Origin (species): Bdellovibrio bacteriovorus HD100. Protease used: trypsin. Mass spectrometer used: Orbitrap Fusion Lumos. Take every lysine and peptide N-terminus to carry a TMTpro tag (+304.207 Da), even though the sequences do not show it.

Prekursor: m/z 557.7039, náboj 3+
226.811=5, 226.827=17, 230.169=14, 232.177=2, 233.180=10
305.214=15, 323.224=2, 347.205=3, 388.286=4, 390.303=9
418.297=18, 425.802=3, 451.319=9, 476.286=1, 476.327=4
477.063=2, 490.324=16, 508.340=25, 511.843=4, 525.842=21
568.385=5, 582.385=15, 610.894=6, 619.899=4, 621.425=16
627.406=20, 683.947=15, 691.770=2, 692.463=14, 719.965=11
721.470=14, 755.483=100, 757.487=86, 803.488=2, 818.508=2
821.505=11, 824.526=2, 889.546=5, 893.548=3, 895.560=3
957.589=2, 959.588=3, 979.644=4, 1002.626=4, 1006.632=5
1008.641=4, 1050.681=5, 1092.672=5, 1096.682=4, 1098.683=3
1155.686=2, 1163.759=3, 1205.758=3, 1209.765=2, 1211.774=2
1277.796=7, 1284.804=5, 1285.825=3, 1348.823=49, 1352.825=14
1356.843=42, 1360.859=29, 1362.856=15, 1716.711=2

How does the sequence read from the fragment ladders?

The neutral mass calculated from the precursor m/z 557.7039 and charge 3+ is 1670.090 Da.

y-ion series, C-terminus onward, starting at 19.018 (water plus a proton):
y1 451.319: +432.301 = K(+304.21)
y2 508.340: +57.021 = G
y3 621.425: +113.085 = L/I
y4 692.463: +71.038 = A
y5 821.505: +129.042 = E
Last y -> MH+ (whole peptide): 849.59 = possibly K(+304.21) + L/I, after taking off the terminal +304.21

b fragments, read from the N-terminus, starting with one proton (1.007):
b1 418.297: +417.290 = L/I with the terminal +304.21
b3 979.644: +561.347 = possibly E + K(+304.21)
b4 1050.681: +71.037 = A
b5 1163.759: +113.078 = L/I
MH+ less water exceeds the last b ion by 489.33, corresponding to possibly G + K(+304.21)

The complement of y 821.505 lies 432.30 from b 418.297: K(+304.21)

The matched sequence, IKEALGK, has a theoretical mass of 1670.091 Da. Telling L from I takes more than these masses.

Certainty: 99%
Ions assigned: 305.214 (intact tag), 390.303 (a1), 418.297 (b1), 425.802 (b2²⁺), 451.319 (y1), 490.324 (b3²⁺), 508.340 (y2), 525.842 (b4²⁺), 582.385 (b5²⁺), 610.894 (b6²⁺), 621.425 (y3), 627.406 (y6²⁺), 692.463 (y4), 803.488 (y5-H2O), 821.505 (y5), 979.644 (b3), 1050.681 (b4), 1163.759 (b5)